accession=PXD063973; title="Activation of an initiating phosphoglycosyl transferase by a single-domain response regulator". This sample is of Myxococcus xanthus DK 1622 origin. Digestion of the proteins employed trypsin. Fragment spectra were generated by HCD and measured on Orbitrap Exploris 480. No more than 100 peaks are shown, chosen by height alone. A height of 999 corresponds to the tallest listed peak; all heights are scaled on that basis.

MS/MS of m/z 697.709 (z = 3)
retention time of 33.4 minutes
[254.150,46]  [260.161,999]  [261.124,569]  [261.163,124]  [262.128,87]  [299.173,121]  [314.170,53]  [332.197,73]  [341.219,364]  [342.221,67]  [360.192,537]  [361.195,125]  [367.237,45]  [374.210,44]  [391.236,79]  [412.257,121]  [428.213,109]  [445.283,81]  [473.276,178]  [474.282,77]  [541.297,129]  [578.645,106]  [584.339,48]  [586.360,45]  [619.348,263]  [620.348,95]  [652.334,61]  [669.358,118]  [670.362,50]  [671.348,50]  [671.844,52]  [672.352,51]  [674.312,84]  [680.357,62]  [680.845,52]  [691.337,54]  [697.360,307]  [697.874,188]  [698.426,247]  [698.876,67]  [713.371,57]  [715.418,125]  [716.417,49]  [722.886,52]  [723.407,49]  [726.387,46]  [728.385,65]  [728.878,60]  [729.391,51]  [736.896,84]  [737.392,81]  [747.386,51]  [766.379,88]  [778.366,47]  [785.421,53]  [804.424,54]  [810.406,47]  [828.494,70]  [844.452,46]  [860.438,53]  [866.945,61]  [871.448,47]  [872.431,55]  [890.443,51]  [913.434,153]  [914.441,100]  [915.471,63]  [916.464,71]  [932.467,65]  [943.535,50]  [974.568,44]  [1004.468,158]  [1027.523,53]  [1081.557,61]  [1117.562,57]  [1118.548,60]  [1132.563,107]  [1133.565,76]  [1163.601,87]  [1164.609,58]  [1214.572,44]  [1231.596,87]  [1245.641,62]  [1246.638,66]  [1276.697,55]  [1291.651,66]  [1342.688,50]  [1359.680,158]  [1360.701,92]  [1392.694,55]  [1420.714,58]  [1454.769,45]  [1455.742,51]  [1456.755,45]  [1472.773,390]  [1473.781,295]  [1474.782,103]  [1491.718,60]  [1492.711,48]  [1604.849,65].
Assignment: INLAEQGYDLNKIPYVIQ
Reliability: 0.99
Modified residues: none | Formula: C96H151N23O29 | Monoisotopic mass: 2090.1048 Da | Matched intensity: 60% | Backbone bonds with an ion: 13 of 17 | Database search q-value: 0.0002 | From protein: Mutual gliding-motility protein MglA (mglA, Q1DB04) | Species: Myxococcus xanthus | Residues the ladder does not order: I1-L3, Y8-D9, I17-Q18
Peaks accounted for:
260.161: y2
261.124: int PY
261.163: y2 isotope
262.128: int PY isotope
299.173: int NLA
314.170: int LAE
341.219: b3
342.221: b3 isotope
360.192: int PYV
361.195: int PYV isotope
374.210: int IPY
412.257: b4
428.213: int NLAE
473.276: int IPYV
474.282: int IPYV isotope
541.297: b5
619.348: y5
620.348: y5 isotope
652.334: b6-NH3
669.358: b6
670.362: b6 isotope
671.348: b12-H2O++
671.844: b12-NH3++
680.357: b12++
726.387: b7
728.385: b13-NH3++
736.896: b13++
737.392: b13++ isotope
785.421: b14++
866.945: b15++
872.431: b8-NH3
974.568: y8
1004.468: b9
1117.562: b10
1214.572: b11-NH3
1231.596: b11
1342.688: b12-NH3
1359.680: b12
1454.769: b13-H2O
1455.742: b13-NH3
1456.755: b13-NH3 isotope
1472.773: b13
1473.781: b13 isotope
1474.782: b13 2nd isotope